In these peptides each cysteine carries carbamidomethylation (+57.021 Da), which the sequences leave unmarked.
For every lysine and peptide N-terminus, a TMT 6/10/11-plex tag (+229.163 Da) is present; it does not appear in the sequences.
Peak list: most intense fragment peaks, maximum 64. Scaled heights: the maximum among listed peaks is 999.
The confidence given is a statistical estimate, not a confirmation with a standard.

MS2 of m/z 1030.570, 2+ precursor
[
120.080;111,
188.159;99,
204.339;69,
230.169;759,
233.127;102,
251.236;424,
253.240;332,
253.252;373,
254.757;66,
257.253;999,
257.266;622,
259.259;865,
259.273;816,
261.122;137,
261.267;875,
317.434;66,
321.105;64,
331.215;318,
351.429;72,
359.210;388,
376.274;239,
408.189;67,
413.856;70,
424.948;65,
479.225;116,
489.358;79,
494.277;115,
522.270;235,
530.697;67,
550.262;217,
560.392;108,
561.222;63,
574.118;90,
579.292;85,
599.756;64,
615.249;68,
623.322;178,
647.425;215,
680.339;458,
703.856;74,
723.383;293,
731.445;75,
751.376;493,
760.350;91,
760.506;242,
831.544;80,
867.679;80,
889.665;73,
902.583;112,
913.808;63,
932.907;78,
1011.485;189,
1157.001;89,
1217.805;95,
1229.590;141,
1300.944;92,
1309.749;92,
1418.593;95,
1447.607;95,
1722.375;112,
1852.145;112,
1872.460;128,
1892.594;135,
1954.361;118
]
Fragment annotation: y1 +K at 376.274, y2 +L at 489.358, y3 +A at 560.392, y4 +S at 647.425, y5 +I at 760.506, y6 +A at 831.544, y7 +A at 902.583, y10 +PYF at 1309.749, b1 +E at 359.210, b2 +Y at 522.270, b3 +T at 623.322, b4 +G at 680.339, b5 +A at 751.376, b7 +PY at 1011.485, b9 +FA at 1229.590, a1 at 331.215, a2 at 494.277, a5 at 723.383, int. PYF at 408.189, int. APYF at 479.225, int. PYFAA at 550.262, imm F at 120.080, tag ion at 230.169
ID: EYTGAPYFAAISALK, 99%
Modified residues: only the fixed ones
Chemical formula: C92[13C]8H152N18[15N]2O26
Monoisotopic mass: 2059.1396 Da
Intensity explained: 39%
Bond coverage: 13 of 14
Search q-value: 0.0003
From protein: ATP-dependent (S)-NAD(P)H-hydrate dehydratase (MGAL_10B024099, A0A8B6GZX8)
Location: 70-84
Neutral mass: 2059.125 Da

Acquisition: The sample analysed here came from Mytilus galloprovincialis. Sample conditions: material: oocytes; multiplexed conditions: seawater control, DMSO 1.5 M, ethylene glycol 1.5 M, each cryoprotectant with flash freezing or monitored slow freezing; fraction: 7. The protease used was trypsin. Instrument = LTQ Orbitrap Elite.